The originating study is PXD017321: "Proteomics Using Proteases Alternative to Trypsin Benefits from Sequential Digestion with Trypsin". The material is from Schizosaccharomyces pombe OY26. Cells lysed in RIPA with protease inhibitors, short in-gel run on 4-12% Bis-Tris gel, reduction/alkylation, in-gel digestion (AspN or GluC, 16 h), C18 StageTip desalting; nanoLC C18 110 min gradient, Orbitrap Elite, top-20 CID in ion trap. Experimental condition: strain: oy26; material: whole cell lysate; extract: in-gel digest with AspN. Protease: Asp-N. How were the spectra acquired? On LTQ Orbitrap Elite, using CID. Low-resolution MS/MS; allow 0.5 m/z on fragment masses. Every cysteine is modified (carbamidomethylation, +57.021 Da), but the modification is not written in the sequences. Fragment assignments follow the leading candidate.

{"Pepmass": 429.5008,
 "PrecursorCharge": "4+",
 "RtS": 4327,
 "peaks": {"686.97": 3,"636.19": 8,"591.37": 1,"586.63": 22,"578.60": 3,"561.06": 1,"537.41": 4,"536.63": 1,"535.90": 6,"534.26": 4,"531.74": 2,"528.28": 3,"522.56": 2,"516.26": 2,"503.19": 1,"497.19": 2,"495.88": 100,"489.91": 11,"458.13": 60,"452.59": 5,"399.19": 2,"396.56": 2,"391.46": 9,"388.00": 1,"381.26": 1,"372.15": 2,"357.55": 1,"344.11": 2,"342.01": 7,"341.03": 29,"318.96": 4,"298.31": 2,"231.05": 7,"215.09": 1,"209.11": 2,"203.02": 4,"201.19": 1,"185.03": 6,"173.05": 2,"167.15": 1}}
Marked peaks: {"y13+++": 495.88, "y12+++": 458.13, "y10++": 586.63, "y10+++": 391.46, "y11++": 636.19, "b2+": 231.05, "y2-H2O+": 185.03, "y9++": 535.90}
Ranking:
1. DDLTVTNVKRLRTAI (prob. 99%)
Modifications: none
Molecular formula: C73H131N23O24
Precursor mass error: +0.2 ppm
Explained intensity: 67%
Backbone bonds with an ion: 5 of 14
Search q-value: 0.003
From protein: Enolase 1-1 (eno101, P40370)
Taxon: Schizosaccharomyces pombe
Order taken from the database: N7-I15